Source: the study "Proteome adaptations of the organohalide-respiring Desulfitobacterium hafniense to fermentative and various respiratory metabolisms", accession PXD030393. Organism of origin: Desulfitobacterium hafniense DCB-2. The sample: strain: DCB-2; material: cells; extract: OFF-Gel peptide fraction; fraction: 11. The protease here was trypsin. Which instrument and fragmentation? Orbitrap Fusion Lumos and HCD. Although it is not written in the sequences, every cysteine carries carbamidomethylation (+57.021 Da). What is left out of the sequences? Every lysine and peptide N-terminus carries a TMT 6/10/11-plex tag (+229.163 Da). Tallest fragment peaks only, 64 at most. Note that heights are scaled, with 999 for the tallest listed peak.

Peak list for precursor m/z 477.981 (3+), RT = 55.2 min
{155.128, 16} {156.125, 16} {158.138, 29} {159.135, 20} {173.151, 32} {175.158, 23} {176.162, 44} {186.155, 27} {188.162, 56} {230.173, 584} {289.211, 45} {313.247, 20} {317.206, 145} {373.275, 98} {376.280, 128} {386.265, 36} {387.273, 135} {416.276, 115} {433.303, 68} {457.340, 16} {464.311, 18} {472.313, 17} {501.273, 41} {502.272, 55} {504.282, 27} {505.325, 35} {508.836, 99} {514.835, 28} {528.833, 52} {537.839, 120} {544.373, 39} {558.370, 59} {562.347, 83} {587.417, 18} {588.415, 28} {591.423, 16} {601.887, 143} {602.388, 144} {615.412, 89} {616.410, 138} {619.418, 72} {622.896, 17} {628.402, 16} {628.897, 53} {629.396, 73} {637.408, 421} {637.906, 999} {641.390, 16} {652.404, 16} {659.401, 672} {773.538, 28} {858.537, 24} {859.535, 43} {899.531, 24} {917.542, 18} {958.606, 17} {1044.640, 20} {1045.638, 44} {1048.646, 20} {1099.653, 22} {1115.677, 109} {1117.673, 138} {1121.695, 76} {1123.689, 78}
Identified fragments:
m/z 376.280: y1
m/z 505.325: y2
m/z 562.347: y3
m/z 659.401: y4
m/z 508.836: y5^2+
m/z 558.370: y6^2+
m/z 317.206: b1
m/z 416.276: b2
m/z 773.538: b3
m/z 387.273: b3^2+
m/z 464.311: b5^2+
m/z 528.833: b6^2+
m/z 641.390: y4-H2O
m/z 289.211: a1
m/z 230.173: intact tag
Top hit: SVKPGEK
Confidence in the match: firm
Modifications: only the fixed ones | Chemical formula: C56[13C]12H117N12[15N]3O17 | Theoretical neutral mass: 1430.9065 Da | Matched intensity: 37% | Bonds covered: 6 of 6 | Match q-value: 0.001 | Observed mass: 1430.921 Da | Residues the ladder does not order: none